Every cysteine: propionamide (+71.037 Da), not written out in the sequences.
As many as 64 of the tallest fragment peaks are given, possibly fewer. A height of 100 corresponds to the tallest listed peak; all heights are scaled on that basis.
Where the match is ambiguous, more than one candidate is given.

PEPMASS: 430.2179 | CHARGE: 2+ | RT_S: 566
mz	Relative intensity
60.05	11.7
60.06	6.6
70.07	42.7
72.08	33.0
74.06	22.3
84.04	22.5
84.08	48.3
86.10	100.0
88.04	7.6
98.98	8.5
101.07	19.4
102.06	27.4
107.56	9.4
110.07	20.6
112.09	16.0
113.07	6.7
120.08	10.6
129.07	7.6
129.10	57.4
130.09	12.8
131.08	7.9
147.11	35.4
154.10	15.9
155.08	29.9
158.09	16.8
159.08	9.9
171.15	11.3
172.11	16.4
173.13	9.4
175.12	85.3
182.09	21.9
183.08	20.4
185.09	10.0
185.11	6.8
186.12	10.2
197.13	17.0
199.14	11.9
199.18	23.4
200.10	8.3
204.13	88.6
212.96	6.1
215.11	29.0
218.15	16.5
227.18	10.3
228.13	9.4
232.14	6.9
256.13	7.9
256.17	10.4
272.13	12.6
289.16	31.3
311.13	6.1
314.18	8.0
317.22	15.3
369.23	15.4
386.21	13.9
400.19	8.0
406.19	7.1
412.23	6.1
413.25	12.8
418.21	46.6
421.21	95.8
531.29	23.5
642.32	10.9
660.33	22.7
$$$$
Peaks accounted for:
84.04 imm E-H2O
86.10 imm L/I
101.07 a1
102.06 imm E
112.09 imm R-NH3
158.09 y1-NH3
172.11 a2
175.12 y1
182.09 b2-H2O
183.08 b2-NH3
200.10 b2
289.16 y2
311.13 b3-H2O
400.19 y3-H2O
418.21 y3
421.21 precursor-H2O++
531.29 y4
642.32 y5-H2O
660.33 y5
ID: QAEIENR (99%)
Modifications: none
Molecular formula: C34H58N12O14
Mass error: +2.0 ppm
Bond coverage: 5 of 6
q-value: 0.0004
From protein: Paralemmin-1 (PALM, F1N3Q4)
Residues: 25-31
Observed mass: 858.421 Da
Residues whose order the peaks leave open: Q1-A2

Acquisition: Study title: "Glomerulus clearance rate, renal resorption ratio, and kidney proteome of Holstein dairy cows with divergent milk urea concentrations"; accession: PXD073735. The sample was obtained from Bos taurus. Sample conditions: strain: German Holstein; material: kidney cortex and medulla; medium: total mixed ration, 15% crude protein. Protease used: trypsin. Instrument = Q Exactive HF.